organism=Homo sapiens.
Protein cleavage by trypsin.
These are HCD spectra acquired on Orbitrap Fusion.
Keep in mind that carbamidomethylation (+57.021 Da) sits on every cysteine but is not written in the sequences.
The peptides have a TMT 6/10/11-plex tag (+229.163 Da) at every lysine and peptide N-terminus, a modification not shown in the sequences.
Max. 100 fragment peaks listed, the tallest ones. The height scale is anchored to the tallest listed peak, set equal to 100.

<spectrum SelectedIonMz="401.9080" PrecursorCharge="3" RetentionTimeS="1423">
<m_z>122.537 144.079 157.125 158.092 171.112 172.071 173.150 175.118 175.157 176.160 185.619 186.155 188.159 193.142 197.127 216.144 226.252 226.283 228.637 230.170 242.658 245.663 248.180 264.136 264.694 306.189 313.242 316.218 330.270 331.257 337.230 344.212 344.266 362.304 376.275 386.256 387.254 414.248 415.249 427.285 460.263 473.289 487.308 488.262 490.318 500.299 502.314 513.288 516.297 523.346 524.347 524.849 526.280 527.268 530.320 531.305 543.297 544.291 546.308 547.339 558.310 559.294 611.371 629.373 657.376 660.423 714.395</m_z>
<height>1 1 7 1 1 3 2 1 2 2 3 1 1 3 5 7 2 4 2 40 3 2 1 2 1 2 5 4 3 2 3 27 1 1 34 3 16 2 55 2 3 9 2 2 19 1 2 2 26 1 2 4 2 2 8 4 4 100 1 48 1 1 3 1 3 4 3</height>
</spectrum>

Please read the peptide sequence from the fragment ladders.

The precursor is at m/z 401.9080, its charge is 3+, and its neutral mass is 1202.702 Da.

Here is the y series, read from the C-terminus and starting from water plus a proton (19.018):
y1 376.275: +357.257 = K(+229.16)
y2 490.318: +114.043 = N
y3 547.339: +57.021 = G
y4 660.423: +113.084 = L/I
Going from the last y ion to the whole peptide (MH+): 543.29 = a gap that fits Q + W, after taking off the terminal +229.16 (order open)

The b series goes from the N-terminus, and its starting value is a proton (1.007):
b1 344.212: +343.205 = N with the terminal +229.16
b2 415.249: +71.037 = A
b3 544.291: +129.042 = E
b4 657.376: +113.085 = L/I
b5 714.395: +57.019 = G
The gap from the last b ion to the whole peptide (MH+, less water) is 471.30, which corresponds to a gap that fits K(+229.16) + N (order open)

The peptide assignment is NAEIGNK, for which the calculated mass is 1202.702 Da. The ladders do not distinguish L from I.

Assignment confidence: almost certain
Annotation: 376.275 is y1, 490.318 is y2, 245.663 is y2++, 547.339 is y3, 660.423 is y4, 344.212 is b1, 415.249 is b2, 544.291 is b3, 657.376 is b4, 714.395 is b5, 473.289 is y2-NH3, 526.280 is b3-H2O, 527.268 is b3-NH3, 316.218 is a1, 387.254 is a2, 516.297 is a3, 171.112 is internal IG, 172.071 is internal GN, 230.170 is intact tag